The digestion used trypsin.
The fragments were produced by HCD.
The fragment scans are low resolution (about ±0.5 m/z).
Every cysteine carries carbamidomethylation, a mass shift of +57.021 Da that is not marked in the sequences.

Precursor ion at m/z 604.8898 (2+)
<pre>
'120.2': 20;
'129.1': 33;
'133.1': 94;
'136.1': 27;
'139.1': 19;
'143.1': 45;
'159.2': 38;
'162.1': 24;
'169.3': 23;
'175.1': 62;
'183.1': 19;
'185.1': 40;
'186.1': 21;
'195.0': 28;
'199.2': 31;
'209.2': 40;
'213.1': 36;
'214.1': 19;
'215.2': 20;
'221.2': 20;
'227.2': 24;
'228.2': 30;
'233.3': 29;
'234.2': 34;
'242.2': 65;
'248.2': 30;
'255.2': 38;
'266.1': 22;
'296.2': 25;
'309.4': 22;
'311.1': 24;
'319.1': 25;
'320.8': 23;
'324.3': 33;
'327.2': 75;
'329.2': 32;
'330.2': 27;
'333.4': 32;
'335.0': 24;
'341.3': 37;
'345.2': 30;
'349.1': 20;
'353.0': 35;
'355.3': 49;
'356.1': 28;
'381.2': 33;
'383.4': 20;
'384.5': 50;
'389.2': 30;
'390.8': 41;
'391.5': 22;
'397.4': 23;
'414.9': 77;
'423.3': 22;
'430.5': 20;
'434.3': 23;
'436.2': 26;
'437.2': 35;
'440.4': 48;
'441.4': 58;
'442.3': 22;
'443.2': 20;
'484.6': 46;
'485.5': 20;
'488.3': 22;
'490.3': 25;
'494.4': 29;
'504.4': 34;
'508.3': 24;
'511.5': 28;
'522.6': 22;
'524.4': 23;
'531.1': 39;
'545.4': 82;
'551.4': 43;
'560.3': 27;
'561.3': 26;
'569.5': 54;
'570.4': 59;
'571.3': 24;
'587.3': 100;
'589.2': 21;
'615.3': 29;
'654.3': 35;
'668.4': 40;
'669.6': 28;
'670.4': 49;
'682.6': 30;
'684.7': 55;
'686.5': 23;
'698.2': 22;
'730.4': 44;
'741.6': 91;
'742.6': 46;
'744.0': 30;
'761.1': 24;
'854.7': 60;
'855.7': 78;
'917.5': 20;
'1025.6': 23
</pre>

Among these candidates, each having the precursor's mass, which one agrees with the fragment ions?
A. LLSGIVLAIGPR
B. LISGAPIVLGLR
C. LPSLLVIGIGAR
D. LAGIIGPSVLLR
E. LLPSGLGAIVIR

Result: D, LAGIIGPSVLLR. How many b and y ions match? 5 for A, 6 for B, 2 for C, 9 for D and 6 for E.

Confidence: secure
Peak annotations:
- y(1), 175.1
- b(2), 185.1
- b(3), 242.2
- b(4), 355.3
- y(3)-H2O, 383.4
- y(9)++, 484.6
- y(5), 587.3
- y(6), 684.7
- y(7), 741.6
- y(7) isotope, 742.6
- y(8), 854.7